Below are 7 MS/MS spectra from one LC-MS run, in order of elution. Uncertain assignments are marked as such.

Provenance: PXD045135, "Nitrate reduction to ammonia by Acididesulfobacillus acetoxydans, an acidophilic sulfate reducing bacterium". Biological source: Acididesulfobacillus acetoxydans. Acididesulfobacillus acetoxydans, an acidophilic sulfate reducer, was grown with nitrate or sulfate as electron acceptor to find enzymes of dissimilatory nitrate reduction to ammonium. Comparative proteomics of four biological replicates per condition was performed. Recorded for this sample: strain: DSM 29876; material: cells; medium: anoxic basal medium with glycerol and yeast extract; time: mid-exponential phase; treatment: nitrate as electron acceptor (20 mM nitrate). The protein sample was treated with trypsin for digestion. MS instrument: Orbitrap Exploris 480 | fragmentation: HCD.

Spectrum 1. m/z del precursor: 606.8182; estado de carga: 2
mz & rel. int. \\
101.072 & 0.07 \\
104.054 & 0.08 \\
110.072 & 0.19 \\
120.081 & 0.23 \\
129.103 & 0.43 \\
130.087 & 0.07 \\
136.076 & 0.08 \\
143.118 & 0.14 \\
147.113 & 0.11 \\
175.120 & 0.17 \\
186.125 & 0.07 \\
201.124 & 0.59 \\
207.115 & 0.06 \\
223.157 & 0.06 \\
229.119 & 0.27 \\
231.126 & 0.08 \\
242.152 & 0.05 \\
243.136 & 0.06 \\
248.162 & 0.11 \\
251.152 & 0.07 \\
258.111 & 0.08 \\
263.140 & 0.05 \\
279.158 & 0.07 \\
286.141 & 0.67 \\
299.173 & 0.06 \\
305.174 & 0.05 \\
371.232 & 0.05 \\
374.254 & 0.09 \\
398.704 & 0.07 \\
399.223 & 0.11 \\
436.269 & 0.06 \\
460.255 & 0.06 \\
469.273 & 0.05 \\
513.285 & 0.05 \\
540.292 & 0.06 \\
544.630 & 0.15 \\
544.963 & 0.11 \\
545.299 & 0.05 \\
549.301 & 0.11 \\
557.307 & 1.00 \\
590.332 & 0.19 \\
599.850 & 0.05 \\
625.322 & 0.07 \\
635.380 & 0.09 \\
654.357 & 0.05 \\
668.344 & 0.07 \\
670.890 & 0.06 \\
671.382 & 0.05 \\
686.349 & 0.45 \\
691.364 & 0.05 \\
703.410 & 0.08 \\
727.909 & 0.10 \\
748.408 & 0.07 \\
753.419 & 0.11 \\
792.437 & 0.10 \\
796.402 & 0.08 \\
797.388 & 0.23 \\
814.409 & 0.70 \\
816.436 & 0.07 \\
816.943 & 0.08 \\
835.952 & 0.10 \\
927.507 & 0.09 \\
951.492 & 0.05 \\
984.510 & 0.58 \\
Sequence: DLGLQEPGLDR (0.99)
Modifications: none
Calculated mass: 1211.6146 Da
Bonds covered: 8 of 10
Marked peaks:
mz,ion
101.072,Imm-Q
175.120,y_1
201.124,a_2
229.119,b_2
242.152,LQ internal
258.111,QE internal
279.158,y_5²⁺
286.141,b_3
299.173,GLQ internal
371.232,a_4
398.704,y_7-H2O²⁺
399.223,b_4
460.255,y_4
540.292,y_10-H2O²⁺
549.301,y_10²⁺
557.307,y_5
668.344,y_6-H2O
686.349,y_6
796.402,y_7-H2O
797.388,y_7-NH3
814.409,y_7
984.510,y_9
Likely also present: GKHIEVTDALKDYVTK (3+, m/z 606.34): y_1 147.113, b_2 186.125, y_2 248.162, b_4 436.269, y_5 625.322, y_6 753.419, b_9 951.492

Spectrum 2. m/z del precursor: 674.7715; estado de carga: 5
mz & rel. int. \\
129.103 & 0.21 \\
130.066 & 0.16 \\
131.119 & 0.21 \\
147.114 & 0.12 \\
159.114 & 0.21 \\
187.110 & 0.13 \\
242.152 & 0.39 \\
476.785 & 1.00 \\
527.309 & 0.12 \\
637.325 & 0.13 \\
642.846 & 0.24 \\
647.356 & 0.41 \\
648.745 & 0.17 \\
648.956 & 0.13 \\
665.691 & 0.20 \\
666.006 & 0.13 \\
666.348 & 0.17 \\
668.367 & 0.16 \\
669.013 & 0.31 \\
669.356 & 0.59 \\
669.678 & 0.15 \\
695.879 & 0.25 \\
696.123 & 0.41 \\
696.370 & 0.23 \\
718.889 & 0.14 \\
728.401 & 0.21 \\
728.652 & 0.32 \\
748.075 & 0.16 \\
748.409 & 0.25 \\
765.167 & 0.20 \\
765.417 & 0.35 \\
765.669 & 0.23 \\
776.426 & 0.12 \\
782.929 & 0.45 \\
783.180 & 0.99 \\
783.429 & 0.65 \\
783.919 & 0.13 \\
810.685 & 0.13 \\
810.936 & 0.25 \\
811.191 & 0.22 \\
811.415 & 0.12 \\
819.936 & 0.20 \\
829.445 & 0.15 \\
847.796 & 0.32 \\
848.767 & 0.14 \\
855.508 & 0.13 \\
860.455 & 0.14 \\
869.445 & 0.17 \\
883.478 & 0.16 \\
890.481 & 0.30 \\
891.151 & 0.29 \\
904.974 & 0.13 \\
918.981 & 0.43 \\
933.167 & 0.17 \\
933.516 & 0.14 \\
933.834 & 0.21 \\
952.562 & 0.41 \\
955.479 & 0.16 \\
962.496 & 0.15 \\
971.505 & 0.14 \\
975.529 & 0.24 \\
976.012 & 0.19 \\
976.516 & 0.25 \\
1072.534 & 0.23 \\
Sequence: LQAFIQQGGGKPVMVREEDKDLGTASGLLRR (0.60) / something unlisted (0.40)
Marked peaks:
mz,ion
242.152,b_2
728.401,b_14²⁺
748.075,y_20³⁺
748.409,y_20³⁺ iso1
847.796,y_24³⁺
890.481,y_25³⁺
933.167,y_26³⁺
976.012,b_18-H2O²⁺
976.516,b_18-NH3²⁺

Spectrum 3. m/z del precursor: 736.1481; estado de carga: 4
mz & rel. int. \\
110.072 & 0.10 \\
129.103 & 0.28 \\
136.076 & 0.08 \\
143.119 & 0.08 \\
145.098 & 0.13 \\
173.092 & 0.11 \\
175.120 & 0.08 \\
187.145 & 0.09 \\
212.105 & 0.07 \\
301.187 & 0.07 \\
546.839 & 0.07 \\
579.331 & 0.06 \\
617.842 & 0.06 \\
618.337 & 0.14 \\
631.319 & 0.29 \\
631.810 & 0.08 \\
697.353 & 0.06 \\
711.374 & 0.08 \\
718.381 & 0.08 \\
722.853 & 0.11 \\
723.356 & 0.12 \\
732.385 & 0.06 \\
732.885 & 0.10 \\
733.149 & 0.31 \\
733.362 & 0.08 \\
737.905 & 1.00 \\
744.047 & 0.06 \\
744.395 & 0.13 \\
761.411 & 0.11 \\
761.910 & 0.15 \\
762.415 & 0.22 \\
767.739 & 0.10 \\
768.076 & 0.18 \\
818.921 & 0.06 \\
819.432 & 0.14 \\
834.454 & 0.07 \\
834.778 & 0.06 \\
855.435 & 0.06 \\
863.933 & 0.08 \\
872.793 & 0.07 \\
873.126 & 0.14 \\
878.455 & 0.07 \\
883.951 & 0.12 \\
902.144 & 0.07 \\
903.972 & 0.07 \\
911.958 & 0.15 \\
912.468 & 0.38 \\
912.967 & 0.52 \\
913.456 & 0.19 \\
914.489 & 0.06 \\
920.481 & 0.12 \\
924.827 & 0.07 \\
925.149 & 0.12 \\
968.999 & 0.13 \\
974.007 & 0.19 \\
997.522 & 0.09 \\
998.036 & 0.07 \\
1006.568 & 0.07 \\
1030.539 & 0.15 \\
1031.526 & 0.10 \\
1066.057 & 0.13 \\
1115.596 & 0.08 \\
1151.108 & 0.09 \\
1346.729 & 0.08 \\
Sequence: VAHTVAKDALIGEDSTVGPFAYLRPGTR (0.90)
Modifications: none
Calculated mass: 2940.5458 Da
Bonds covered: 8 of 27
Marked peaks:
mz,ion
110.072,Imm-H
136.076,Imm-Y
143.119,a_2
175.120,y_1
579.331,b_6
617.842,y_11²⁺
711.374,y_27⁴⁺
761.411,y_14²⁺
761.910,y_14²⁺ iso1
762.415,y_14²⁺ iso2
818.921,y_15²⁺
911.958,y_17²⁺
1006.568,b_10
1031.526,b_21-H2O²⁺

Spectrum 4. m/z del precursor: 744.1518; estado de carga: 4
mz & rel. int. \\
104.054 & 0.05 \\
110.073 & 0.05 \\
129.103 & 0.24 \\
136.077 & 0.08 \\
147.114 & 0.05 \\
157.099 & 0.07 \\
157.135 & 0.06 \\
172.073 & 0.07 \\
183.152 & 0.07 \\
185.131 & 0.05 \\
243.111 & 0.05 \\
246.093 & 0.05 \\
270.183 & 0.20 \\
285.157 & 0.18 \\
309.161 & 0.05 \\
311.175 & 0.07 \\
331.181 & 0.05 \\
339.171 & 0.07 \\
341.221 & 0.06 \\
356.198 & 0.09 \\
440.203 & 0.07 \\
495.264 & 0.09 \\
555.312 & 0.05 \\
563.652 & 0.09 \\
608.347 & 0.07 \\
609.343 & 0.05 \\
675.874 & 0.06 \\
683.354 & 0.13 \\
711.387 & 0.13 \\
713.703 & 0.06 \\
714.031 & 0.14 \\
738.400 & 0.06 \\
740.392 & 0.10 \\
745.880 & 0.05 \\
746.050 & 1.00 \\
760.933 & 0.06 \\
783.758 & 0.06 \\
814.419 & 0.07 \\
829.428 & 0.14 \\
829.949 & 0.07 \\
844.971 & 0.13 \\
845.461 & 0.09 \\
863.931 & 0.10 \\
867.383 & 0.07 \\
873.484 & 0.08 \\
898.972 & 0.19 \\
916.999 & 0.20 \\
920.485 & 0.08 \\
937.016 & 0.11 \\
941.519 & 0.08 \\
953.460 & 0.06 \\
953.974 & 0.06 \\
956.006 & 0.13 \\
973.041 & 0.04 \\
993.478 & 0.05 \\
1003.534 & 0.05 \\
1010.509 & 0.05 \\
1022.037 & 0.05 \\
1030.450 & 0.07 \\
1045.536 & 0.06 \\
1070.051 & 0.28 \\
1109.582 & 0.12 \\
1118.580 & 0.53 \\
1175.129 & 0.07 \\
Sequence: GVIANGILPPNMPGYKQNPAGFKYDLAK (0.90)
Modifications: none
Calculated mass: 2972.5582 Da
Bonds covered: 11 of 27
Marked peaks:
mz,ion
104.054,Imm-M
129.103,a_2
136.077,Imm-Y
147.114,y_1
157.099,b_2
157.135,IA-CO internal
172.073,NG internal
185.131,IA internal
243.111,QN internal
246.093,NM internal
270.183,b_3
285.157,NGI internal
309.161,PPN internal
341.221,b_4
356.198,IANG internal
440.203,PPNM internal
495.264,b_6-NH3
555.312,y_10²⁺
608.347,b_7-NH3
713.703,y_19³⁺
714.031,y_19³⁺ iso1
746.050,y_20³⁺
783.758,y_21³⁺
898.972,y_16²⁺
941.519,y_8
1045.536,b_21²⁺
1070.051,y_19²⁺
1109.582,y_20-H2O²⁺
1118.580,y_20²⁺
1175.129,y_21²⁺

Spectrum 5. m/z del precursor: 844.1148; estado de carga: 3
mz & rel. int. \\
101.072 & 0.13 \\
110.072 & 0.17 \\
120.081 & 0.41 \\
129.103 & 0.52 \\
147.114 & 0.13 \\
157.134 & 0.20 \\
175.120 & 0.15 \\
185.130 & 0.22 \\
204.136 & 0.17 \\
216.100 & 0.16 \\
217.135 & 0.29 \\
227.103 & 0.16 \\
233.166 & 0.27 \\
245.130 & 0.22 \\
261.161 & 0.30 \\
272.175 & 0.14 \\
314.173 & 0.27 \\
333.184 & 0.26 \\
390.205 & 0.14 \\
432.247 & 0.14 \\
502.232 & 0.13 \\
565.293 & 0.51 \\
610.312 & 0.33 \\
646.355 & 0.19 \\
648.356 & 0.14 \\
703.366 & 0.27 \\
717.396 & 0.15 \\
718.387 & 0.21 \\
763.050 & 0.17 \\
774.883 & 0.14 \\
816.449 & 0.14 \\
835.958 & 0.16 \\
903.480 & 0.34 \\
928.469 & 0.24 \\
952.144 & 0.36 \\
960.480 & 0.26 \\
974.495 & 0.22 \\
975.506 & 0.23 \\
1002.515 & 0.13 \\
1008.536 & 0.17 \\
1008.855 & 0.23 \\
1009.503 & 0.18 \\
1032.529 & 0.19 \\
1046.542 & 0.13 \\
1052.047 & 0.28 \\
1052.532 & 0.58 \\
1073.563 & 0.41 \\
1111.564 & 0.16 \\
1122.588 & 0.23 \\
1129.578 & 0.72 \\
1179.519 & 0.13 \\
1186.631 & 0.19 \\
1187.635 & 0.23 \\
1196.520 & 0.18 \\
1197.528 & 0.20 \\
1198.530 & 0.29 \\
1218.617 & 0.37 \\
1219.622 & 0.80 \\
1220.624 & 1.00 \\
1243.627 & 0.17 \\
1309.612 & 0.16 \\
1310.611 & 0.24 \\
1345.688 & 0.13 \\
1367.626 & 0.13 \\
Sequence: FLEQGGKEAIITNPESLAEAVEGK (0.99)
Modifications: none
Calculated mass: 2529.2962 Da
Bonds covered: 14 of 23
Marked peaks:
mz,ion
101.072,Imm-Q
120.081,Imm-F
129.103,y_1-H2O
147.114,y_1
204.136,y_2
233.166,a_2
261.161,b_2
314.173,EAI internal
333.184,y_3
390.205,b_3
432.247,y_4
565.293,y_11²⁺
703.366,y_7
816.449,y_8
903.480,y_9
960.480,b_9
1032.529,y_10
1073.563,b_10
1111.564,y_11-H2O
1129.578,y_11
1243.627,y_12
Likely also present: MVHTPWNEEAIPFQEAAEIGTR (3+, m/z 842.74): y_1 175.120, y_6 646.355, y_7 717.396, y_9 974.495, y_11 1218.617

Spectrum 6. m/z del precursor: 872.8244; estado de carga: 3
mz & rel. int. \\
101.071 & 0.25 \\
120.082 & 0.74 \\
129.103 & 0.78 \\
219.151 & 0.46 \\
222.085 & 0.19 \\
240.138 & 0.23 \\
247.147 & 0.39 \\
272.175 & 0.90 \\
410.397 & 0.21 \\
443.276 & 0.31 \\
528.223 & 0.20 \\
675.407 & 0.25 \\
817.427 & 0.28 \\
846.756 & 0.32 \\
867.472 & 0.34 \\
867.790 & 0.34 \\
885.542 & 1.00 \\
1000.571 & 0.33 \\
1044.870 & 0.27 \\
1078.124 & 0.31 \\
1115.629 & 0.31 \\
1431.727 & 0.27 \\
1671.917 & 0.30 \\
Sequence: FVNTPGAEKVFLAELDPLSSLQLK (0.60) / something unlisted (0.40)
Marked peaks:
mz,ion
101.071,Imm-Q
120.082,Imm-F
129.103,y_1-H2O
219.151,a_2
247.147,b_2
443.276,y_8²⁺
675.407,y_6
885.542,y_8
1000.571,y_9

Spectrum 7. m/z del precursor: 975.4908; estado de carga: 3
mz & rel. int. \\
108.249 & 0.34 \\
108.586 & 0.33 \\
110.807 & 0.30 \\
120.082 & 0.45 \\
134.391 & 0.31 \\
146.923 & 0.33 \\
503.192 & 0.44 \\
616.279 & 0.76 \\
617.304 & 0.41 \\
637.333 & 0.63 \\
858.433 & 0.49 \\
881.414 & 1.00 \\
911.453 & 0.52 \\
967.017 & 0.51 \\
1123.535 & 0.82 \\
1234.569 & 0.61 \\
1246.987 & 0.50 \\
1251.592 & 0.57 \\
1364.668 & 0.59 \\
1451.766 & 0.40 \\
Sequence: MNEQLPTVMTTNLSLQELEDYLGER (0.90)
Modifications: none
Calculated mass: 2923.3943 Da
Bonds covered: 7 of 24
Marked peaks:
mz,ion
503.192,b_4
616.279,b_5
637.333,y_5
881.414,y_7
1123.535,y_9
1234.569,y_10-NH3
1251.592,y_10
1364.668,y_11